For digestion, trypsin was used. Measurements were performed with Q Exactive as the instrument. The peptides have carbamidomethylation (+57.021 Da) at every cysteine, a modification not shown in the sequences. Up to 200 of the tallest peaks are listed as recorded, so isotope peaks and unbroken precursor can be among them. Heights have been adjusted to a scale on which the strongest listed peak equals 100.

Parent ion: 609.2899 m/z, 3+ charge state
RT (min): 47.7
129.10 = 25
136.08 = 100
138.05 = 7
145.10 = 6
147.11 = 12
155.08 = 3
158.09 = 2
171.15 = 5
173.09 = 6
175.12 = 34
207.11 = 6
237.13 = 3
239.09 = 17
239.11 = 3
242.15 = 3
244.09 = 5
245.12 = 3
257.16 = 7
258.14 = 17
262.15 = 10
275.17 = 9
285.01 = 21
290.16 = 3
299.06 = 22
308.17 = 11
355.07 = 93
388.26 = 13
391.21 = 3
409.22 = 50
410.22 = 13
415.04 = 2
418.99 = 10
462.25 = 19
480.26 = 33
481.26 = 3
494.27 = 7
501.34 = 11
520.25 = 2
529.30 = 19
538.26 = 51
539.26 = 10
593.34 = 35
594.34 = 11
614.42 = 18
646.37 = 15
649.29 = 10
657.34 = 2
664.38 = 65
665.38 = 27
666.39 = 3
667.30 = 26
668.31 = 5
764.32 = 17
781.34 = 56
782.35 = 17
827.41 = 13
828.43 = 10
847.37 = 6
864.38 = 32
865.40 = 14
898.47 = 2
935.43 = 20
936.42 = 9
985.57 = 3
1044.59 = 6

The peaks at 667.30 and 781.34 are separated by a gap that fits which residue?
Taking the difference yields 114.04, in agreement with asparagine (N), residue mass 114.04.

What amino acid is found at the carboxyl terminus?
R (arginine).

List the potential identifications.
#1 AVHTALAYAM[Oxidation]NEEFSR - 0.99

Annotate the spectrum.
136.08 -> imm Y, 664.38 -> b7, 781.34 -> y6, 538.26 -> y4, 409.22 -> b4, 593.34 -> b6, 175.12 -> y1, 480.26 -> b5, 864.38 -> y7-64, 665.38 -> b7 M+1, 667.30 -> y5, 935.43 -> y8-64, 462.25 -> b5-18, 782.35 -> y6 M+1, 764.32 -> y6-17, 646.37 -> b7-18, 410.22 -> b4 M+1, 594.34 -> b6 M+1, 308.17 -> b3, 649.29 -> y5-18, 262.15 -> y2, 539.26 -> y4 M+1, 145.10 -> internal TA-28, 173.09 -> internal TA, 244.09 -> internal NE, 668.31 -> y5 M+1, 245.12 -> y2-17, 481.26 -> b5 M+1, 391.21 -> b4-18, 290.16 -> b3-18, 237.13 -> internal VH, 155.08 -> internal TA-18, 239.11 -> internal HT, 520.25 -> y4-18, 898.47 -> b9, 158.09 -> y1-17

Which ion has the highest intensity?
m/z 136.08, ion imm Y, the immonium ion of tyrosine.

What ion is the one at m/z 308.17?
At m/z 308.17: b3, corresponding to the first 3 residues (AVH), charge 1+.

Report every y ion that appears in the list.
y1, y2, y4, y5 and y6.